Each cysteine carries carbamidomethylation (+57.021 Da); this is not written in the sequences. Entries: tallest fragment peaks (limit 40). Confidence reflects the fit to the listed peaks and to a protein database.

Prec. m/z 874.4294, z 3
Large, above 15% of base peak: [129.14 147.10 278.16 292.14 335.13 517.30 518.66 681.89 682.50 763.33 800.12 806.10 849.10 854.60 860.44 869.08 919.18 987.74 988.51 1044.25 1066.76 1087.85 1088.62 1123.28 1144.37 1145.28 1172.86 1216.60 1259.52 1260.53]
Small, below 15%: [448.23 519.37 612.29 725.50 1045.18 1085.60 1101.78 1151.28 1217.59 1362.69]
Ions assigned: 147.10 (y1 +K), 278.16 (y2 +M), 1362.69 (y11), 681.89 (y11^2), 854.60 (y14^2 +TED), 919.18 (y15^2 +E), 987.74 (y16^2 +H), 1044.25 (y17^2 +I), 1087.85 (y18^2 +S), 725.50 (y18^3), 763.33 (y19^3 +L), 806.10 (y20^3 +Q), 335.13 (b2 +(+43.01)-YQ), 448.23 (b3 +L), 1259.52 (b10), 1066.76 (b17^2), 1123.28 (b18^2 +L), 1172.86 (b19^2 +V), 129.14 (y1-H2O), 517.30 (b4-H2O), 1144.37 (y19^2 or b9), 1260.53 (b10 13C)
First choice: (+43.01)-YQLSIHETEDPNDNRYLLVMK
P(correct): 70%

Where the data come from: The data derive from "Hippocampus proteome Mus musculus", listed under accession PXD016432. The sample derives from Mus musculus. The digestion used trypsin. How were the spectra acquired? On Orbitrap Fusion ETD, using HCD. Fragments were measured at unit resolution, so match them within 0.5 m/z.